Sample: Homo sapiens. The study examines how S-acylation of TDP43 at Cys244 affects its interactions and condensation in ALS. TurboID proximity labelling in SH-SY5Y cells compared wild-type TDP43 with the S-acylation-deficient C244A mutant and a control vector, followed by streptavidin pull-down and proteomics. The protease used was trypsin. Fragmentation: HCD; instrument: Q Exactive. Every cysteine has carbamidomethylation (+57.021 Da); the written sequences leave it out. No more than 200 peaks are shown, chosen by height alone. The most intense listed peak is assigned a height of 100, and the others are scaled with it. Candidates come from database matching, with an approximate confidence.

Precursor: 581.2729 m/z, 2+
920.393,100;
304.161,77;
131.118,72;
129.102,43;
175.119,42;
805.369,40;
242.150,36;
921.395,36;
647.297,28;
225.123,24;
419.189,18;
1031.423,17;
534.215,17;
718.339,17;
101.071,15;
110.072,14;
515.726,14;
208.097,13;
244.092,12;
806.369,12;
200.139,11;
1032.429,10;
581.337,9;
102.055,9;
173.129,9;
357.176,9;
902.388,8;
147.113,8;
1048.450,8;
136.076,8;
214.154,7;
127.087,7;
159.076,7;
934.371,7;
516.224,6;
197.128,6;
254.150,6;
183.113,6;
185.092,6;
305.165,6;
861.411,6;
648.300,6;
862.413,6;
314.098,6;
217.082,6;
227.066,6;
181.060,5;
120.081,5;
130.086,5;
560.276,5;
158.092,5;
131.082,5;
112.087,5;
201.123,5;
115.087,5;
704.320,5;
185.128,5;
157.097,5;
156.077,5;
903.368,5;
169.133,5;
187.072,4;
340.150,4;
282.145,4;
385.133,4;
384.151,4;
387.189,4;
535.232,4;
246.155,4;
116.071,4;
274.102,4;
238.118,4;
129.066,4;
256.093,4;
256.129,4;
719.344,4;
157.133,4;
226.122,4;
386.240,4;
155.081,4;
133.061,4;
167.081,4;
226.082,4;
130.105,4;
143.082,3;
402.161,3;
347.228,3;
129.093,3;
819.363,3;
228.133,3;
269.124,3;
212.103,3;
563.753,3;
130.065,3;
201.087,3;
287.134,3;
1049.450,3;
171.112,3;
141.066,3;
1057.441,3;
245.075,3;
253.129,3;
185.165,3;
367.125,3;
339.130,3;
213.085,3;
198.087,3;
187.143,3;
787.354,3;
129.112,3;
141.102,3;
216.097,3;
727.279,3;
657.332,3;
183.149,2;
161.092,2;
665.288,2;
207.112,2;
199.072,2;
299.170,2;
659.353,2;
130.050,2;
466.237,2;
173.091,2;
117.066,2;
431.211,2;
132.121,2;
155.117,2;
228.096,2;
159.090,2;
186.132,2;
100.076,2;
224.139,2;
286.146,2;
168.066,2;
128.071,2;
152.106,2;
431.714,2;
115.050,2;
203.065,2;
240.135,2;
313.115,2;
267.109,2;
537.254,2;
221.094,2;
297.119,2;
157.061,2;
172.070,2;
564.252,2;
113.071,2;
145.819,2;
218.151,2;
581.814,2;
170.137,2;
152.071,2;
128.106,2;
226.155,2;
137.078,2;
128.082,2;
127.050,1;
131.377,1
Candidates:
- LQDSALDDER	99%
Mods: none
Calculated mass: 1160.5309 Da
Intensity explained: 56%
Neutral mass: 1160.531 Da
Assigned peaks: 101.071 immonium Q; 102.055 immonium E; 112.087 immonium R-NH3; 129.112 immonium R; 131.082 internal SA-CO; 141.066 internal SA-H2O; 157.133 internal AL-CO; 158.092 y1-NH3; 159.076 internal SA; 175.119 y1; 185.128 internal AL; 203.065 internal DS; 214.154 a2; 216.097 internal QD-CO; 217.082 internal DE-CO; 224.139 b2-H2O; 225.123 b2-NH3; 227.066 internal DE-H2O; 242.150 b2; 244.092 internal QD; 245.075 internal DE; 256.093 internal DSA-H2O; 274.102 internal DSA; 287.134 y2-NH3; 304.161 y2; 305.165 y2+i; 340.150 b3-NH3; 357.176 b3; 387.189 internal DSAL; 402.161 y3-NH3; 419.189 y3; 515.726 y9-H2O²⁺; 516.224 y9-H2O²⁺+i; 534.215 y4; 647.297 y5; 648.300 y5+i; 718.339 y6; 719.344 y6+i; 787.354 y7-H2O; 805.369 y7; 806.369 y7+i; 902.388 y8-H2O; 903.368 y8-NH3; 920.393 y8; 921.395 y8+i; 1031.423 y9-NH3; 1032.429 y9-NH3+i; 1048.450 y9; 1049.450 y9+i